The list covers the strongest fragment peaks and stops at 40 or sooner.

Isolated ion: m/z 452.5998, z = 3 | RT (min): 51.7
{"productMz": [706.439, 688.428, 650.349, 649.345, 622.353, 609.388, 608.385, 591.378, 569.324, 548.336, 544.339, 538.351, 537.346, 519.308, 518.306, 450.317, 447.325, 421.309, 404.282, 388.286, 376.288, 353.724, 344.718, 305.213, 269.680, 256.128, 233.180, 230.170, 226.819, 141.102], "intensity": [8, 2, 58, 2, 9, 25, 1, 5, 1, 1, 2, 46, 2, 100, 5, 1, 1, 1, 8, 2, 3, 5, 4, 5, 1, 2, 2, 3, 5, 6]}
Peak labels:
538.351  y2
269.680  y2++
609.388  y3
706.439  y4
353.724  y4++
404.282  b1
519.308  b2
650.349  b3
591.378  y3-H2O
688.428  y4-H2O
344.718  y4-H2O++
376.288  a1
622.353  a3
256.128  internal-PAS
305.213  tag ion
Top candidate: [TMTpro]-VDMPASK[TMTpro]
Chance of being right: 0.99
Runners-up: -
Modified residues: a TMTpro tag on the N-terminus and a TMTpro tag on K7; Chemical formula: C47[13C]14H104N10[15N]4O17S; Calculated monoisotopic mass: 1354.7776 Da; Error: +0.0 ppm; Matched intensity: 89%; Bond coverage: 5 of 6; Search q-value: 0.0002; Source protein: Small ribosomal subunit protein uS8 (rpsH, Q6MJ26); Species: Bdellovibrio bacteriovorus; Precursor neutral mass: 1354.778 Da

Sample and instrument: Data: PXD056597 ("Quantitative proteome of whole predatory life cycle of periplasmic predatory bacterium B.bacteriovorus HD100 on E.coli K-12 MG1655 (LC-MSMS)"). Biological source: Bdellovibrio bacteriovorus HD100. Recorded for this sample: strain: HD100 and K-12 MG1655; material: cell pellet; genotype: wild type; medium: Ca/HEPES buffer. Proteolysis: trypsin. The experiment used Orbitrap Fusion Lumos as its mass spectrometer.